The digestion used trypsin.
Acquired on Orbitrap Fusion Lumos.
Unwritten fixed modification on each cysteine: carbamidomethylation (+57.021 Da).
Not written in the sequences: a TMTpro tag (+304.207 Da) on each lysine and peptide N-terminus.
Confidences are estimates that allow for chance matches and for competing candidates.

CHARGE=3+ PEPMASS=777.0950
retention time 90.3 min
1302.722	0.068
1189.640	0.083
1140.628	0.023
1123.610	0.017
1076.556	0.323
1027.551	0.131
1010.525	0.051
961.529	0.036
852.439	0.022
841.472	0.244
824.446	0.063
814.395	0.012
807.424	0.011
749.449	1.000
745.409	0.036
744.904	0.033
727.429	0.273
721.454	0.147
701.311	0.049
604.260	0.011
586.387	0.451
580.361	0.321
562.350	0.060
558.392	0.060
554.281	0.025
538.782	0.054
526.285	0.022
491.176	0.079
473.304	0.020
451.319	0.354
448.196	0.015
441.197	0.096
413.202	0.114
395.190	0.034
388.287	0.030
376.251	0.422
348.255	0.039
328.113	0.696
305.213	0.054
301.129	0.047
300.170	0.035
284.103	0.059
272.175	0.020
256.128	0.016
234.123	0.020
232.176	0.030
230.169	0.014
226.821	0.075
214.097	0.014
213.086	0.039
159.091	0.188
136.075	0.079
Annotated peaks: imm. Y at 136.075, imm. W at 159.091, int(PD) at 213.086, int(LW-CO) at 272.175, int(LW) at 300.170, int(WN) at 301.129, intact tag at 305.213, int(PDD) at 328.113, a1 at 348.255, b1 at 376.251, int(PDDI) at 441.197, int(WNF) at 448.196, y1 at 451.319, b2 at 473.304, int(YPDD) at 491.176, int(PDDIL) at 554.281, a3 at 558.392, y2-H2O at 562.350, y2 at 580.361, b3 at 586.387, int(PLYPDD) at 701.311, a4 at 721.454, y3 at 727.429, b4 at 749.449, y4-NH3 at 824.446, y4 at 841.472, b6 at 961.529, y5-NH3 at 1010.525, y5 at 1027.551, b7 at 1076.556, y6-NH3 at 1123.610, y6 at 1140.628, b8 at 1189.640, b9 at 1302.722
First choice: APLYPDDILWNFEK (99%)
Modifications: only the fixed ones